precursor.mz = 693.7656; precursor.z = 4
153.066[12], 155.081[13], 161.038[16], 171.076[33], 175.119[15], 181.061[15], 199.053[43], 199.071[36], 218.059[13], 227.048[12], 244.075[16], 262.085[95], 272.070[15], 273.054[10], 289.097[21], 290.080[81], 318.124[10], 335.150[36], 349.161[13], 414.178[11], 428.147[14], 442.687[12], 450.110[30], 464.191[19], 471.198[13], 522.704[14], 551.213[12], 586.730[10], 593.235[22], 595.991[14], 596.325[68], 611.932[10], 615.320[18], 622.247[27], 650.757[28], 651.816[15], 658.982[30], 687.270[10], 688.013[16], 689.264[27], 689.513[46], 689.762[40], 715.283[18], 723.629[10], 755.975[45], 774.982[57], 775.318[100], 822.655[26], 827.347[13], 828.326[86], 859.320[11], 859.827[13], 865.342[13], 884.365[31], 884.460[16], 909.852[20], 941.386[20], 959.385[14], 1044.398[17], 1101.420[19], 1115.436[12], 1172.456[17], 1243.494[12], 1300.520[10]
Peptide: C(+57.02)EC(+57.02)GPGGHVTC(+57.02)QEGAAC(+57.02)GPH(+57.02)EEC(+57.02)R (favoured)
Neutral mass: 2771.033 Da
Fragment matches: 775.318 (y21³⁺ isotope) | 262.085 (a2) | 828.326 (y22³⁺) | 290.080 (b2) | 774.982 (y21³⁺) | 689.513 (prec-NH3⁴⁺) | 755.975 (y20³⁺) | 689.762 (prec-NH3⁴⁺ isotope) | 335.150 (y2) | 884.365 (y6) | 450.110 (b3) | 650.757 (y11²⁺) | 689.264 (prec-H2O⁴⁺) | 622.247 (y10²⁺) | 593.235 (y4) | 289.097 (C(+57.02)Q internal) | 941.386 (y7) | 909.852 (y15²⁺) | 464.191 (y3) | 1101.420 (y8) | 715.283 (y12²⁺) | 1172.456 (y9) | 272.070 (b2-H2O) | 175.119 (y1) | 959.385 (y16²⁺) | 428.147 (b8²⁺) | 859.827 (y14²⁺ isotope) | 155.081 (GP internal) | 218.059 (C(+57.02)G internal) | 471.198 (y7²⁺) | 349.161 (GPH(+57.02) internal) | 442.687 (y6²⁺) | 551.213 (y8²⁺) | 1243.494 (y10) | 859.320 (y14²⁺) | 586.730 (y9²⁺) | 318.124 (y2-NH3) | 1300.520 (y11) | 723.629 (y19³⁺)

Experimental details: Proteolytic enzyme: trypsin. Note that fragmentation was by HCD.